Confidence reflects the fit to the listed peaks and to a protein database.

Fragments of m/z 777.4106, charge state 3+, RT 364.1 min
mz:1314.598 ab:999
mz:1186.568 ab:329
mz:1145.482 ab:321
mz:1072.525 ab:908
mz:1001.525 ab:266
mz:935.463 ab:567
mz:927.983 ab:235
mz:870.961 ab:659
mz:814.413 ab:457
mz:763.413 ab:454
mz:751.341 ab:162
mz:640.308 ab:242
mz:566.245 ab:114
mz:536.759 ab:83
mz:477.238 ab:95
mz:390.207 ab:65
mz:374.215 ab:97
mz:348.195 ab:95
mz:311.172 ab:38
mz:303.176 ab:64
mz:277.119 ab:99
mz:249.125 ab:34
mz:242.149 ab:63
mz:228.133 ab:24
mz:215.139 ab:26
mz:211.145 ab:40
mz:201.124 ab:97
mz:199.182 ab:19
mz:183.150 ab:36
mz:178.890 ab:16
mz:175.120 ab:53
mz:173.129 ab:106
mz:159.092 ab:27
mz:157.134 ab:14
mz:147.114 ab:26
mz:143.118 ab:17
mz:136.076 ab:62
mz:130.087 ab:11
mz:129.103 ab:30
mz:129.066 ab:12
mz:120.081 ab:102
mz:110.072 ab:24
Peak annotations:
m/z 1072.53: y9
m/z 870.96: y15^2+
m/z 935.46: y8
m/z 814.41: y14^2+
m/z 763.41: y6
m/z 1186.57: y10
m/z 173.13: a2
m/z 120.08: immonium F
m/z 277.12: int(FE)
m/z 201.12: b2
m/z 374.22: y3
m/z 348.20: b3
m/z 477.24: b4
m/z 536.76: y9^2+
m/z 390.21: int(LFE)
m/z 303.18: y2
m/z 242.15: int(LQ)
m/z 175.12: y1
m/z 249.13: int(FE-CO)
m/z 110.07: immonium H
Assignment: SLFEILSLLQNHGDFLEAQR
Est. probability: 99%
Next best: nothing close
Modifications: none
Calculated mass: 2329.2066 Da
Intensity explained: 62%
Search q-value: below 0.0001
From protein: Phosphatidylinositol 3-and 4-kinase (BN1205_030100, V4ZB80)
Location: 880-899
Organism: Toxoplasma gondii
Measured neutral mass: 2329.210 Da
Order not shown by the fragments: S1-L2, S7-Q10, G13-D14, F15-E17

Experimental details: The study's record names Homo sapiens and Toxoplasma gondii RH. Sample conditions: strain: RH AP2XII-1 mAID / AP2XI-2 mAID; material: infected human foreskin fibroblast cells; genotype: AP2XII-1 and AP2XI-2 conditional double knockdown (auxin-inducible degron); treatment: indole-3-acetic acid (AP2 depletion); time: 48 h; medium: DMEM with 10% fetal bovine serum. Proteolysis: trypsin. Which instrument? Q Exactive HF.